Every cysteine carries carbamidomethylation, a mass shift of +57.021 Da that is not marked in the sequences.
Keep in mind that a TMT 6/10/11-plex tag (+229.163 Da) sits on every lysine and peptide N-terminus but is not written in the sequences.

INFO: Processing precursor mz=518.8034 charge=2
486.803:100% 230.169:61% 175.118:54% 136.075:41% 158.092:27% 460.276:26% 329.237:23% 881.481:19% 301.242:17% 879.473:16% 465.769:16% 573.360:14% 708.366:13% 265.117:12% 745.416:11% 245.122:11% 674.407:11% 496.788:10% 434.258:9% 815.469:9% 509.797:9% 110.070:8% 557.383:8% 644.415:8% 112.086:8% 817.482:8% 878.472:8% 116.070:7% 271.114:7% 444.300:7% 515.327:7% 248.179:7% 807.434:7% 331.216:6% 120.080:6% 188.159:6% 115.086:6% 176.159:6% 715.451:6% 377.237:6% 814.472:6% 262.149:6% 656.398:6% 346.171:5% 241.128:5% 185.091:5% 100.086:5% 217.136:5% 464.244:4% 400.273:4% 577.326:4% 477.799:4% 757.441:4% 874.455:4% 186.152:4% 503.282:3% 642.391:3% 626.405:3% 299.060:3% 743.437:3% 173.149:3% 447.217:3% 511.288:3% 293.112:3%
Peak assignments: 175.118 [y1], 262.149 [y2], 464.244 [y4], 577.326 [y5], 708.366 [y6], 329.237 [b1], 460.276 [b2], 573.360 [b3], 674.407 [b4], 158.092 [y1-NH3], 245.122 [y2-NH3], 346.171 [y3-NH3], 447.217 [y4-NH3], 656.398 [b4-H2O], 757.441 [b5-H2O], 301.242 [a1], 509.797 [p-H2O 2+], 112.086 [Imm-R-NH3], 230.169 [whole tag]
Best hit: VMITTSR
Match confidence: 0.99
Elemental formula: C41[13C]4H82N11[15N]O13S
Monoisotopic mass: 1035.5950 Da
Intensity explained: 41%
Cleavages seen: 6 of 6
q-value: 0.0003
Protein: U3 small nucleolar ribonucleoprotein protein IMP4 (Imp4, Q8VHZ7)
Residues: 85-91
Species: Mus musculus
Observed mass: 1035.592 Da

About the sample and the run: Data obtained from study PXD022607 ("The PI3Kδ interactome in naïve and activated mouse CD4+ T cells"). Sample: Mus musculus. Recorded for this sample: material: CD4+ T cell blasts; extract: streptavidin affinity purification; mixed: p110δ-AviTag vs control pull-down, unstimulated vs TCR-stimulated. The protease used was trypsin. Instrument: Q Exactive Plus; fragmentation: HCD.